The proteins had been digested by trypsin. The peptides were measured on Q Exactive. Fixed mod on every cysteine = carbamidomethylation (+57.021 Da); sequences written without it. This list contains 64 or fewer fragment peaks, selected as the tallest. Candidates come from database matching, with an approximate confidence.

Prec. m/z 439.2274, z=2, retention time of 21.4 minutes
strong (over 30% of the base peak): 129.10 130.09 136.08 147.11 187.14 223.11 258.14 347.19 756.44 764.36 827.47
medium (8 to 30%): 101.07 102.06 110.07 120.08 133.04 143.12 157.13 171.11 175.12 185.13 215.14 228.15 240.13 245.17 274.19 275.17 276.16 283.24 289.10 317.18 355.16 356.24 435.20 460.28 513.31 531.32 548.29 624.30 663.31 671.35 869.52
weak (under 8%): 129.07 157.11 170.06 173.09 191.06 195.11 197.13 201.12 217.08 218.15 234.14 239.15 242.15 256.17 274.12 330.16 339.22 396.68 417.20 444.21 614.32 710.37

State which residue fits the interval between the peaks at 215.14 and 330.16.
The residue matching the gap of 115.02 is aspartate (D), residue mass 115.03.

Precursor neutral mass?
Take the m/z, subtract 1.00728, multiply what remains by 2, and you get 876.440 Da.

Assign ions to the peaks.
147.11 = y1 +K, 275.17 = y2 +Q, 435.20 = y3 +C, 548.29 = y4 +L, 663.31 = y5 +D, 764.36 = y6 +T, 215.14 = b2 +IT, 330.16 = b3 +D, 129.10 = y1-H2O, 130.09 = y1-NH3, 258.14 = y2-NH3, 197.13 = b2-H2O, 187.14 = a2, 101.07 = Q immonium, 133.04 = C(cam) immonium

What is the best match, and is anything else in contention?
ITDLCQK
Est. probability: 0.99
Looks chimeric with: RAKEEGLALAEK/3 at m/z 438.92, with 228.15 = b2, 276.16 = y2, 347.19 = y3, 356.24 = b3, 460.28 = y4, 531.32 = y5, 614.32 = b5, 671.35 = b6